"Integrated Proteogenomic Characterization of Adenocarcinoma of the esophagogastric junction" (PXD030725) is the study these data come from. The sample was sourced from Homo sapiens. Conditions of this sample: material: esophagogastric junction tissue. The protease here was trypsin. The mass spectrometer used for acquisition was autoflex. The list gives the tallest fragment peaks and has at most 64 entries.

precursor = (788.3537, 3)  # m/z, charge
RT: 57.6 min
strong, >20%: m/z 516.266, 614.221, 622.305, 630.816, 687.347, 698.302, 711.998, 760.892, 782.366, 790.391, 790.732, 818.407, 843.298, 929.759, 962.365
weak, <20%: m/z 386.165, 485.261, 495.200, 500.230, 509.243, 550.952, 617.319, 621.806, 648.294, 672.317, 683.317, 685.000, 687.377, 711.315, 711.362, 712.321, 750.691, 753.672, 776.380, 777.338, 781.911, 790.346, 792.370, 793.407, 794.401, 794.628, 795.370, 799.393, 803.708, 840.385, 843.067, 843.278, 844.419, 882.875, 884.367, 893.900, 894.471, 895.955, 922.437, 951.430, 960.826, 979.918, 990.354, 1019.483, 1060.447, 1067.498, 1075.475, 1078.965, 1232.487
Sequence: NDPHLC[+47.9847]DFIETHYLNEQVK
Certainty: about even, 40%
Could also be: none
Measured neutral mass: 2362.039 Da
Assignments: {"617.319": "y5", "630.816": "y10++", "687.347": "y11++", "760.892": "y12++", "818.407": "y13++", "893.900": "y14++", "1067.498": "y17++", "711.998": "y17+++", "843.298": "b7", "990.354": "b8", "1232.487": "b10", "621.806": "y10-H2O++", "622.305": "y10-NH3++", "962.365": "a8", "782.366": "p-H2O+++", "614.221": "PHLC[+47.9847]D internal"}